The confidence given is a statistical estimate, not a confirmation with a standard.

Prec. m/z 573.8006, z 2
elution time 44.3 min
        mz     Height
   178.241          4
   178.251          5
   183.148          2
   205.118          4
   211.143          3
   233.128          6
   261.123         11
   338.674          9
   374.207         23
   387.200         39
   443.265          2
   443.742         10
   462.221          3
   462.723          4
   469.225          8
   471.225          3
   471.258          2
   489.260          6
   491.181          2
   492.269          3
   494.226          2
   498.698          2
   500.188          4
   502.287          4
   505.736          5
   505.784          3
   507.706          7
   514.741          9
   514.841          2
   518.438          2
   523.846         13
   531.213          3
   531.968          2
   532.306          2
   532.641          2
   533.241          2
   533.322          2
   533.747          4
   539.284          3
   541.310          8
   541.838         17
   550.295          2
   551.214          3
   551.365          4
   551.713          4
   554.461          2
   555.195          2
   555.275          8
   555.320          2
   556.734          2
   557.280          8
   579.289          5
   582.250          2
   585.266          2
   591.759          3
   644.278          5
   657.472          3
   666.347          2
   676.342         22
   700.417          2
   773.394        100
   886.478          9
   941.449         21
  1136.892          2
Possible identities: {"YPLPPPSGRY": 0.99}
Formula: C55H79N13O14
Bond coverage: 5 of 9
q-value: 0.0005
Order taken from the database: P6-Y10
Fragment matches: 183.148 is internal-PL-28 | 211.143 is internal-PL | 233.128 is a2 | 261.123 is b2 | 338.674 is y6^2+ | 374.207 is b3 | 387.200 is y7^2+ | 443.265 is a4 | 443.742 is y8^2+ | 471.258 is b4 | 492.269 is y9^2+ | 579.289 is y5 | 676.342 is y6 | 773.394 is y7 | 886.478 is y8

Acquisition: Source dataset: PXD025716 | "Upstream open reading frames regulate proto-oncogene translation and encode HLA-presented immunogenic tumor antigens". Sample species: Homo sapiens. Immunopeptidome study searching for HLA class I ligands derived from upstream open reading frames (uORFs) in malignant and benign tissues to find tumor-associated antigens. This deposit holds only benign CD34-enriched hematopoietic progenitor cells from five donors, each measured in 3 to 5 technical replicate injections. Sample details: material: CD34-enriched hematopoietic progenitor cells from mobilized blood; clinical group: benign (no hematological malignancy); extract: HLA class I peptides (W6/32 immunoaffinity); method: nano-LC-MS/MS, Orbitrap Fusion Lumos, CID, positive. Enzyme: none (no digestion step). Fragmentation was carried out by CID.